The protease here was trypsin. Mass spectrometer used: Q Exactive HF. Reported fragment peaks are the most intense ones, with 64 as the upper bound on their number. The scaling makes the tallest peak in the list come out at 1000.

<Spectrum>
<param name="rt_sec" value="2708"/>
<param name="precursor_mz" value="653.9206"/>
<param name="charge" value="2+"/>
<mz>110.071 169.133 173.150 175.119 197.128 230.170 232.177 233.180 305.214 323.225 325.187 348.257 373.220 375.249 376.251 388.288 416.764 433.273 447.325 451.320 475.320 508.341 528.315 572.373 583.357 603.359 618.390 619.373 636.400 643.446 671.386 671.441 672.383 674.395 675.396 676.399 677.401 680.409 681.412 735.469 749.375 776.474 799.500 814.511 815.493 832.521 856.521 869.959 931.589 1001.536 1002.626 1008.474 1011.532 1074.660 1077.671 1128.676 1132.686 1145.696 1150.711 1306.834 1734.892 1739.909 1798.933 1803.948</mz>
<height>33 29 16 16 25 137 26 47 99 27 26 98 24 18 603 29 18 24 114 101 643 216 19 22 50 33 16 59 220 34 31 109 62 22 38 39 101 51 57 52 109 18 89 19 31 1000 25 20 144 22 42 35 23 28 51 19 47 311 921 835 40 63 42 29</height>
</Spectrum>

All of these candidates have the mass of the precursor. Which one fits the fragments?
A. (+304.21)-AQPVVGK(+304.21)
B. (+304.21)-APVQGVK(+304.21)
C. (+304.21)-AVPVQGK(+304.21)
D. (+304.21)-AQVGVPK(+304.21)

C.

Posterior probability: 99%
Marked peaks: int VP-CO (169.133); int VP (197.128); intact tag (305.214); int PVQ (325.187); a1 (348.257); b1 (376.251); y5^2 (416.764); a2 (447.325); y1 (451.320); b2 (475.320); y2 (508.341); b3 (572.373); y3-H2O (618.390); y3-NH3 (619.373); y3 (636.400); a4 (643.446); b4 (671.441); y4 (735.469); b5 (799.500); y5-NH3 (815.493); y5 (832.521); b6 (856.521); y6 (931.589); precursor (1306.834)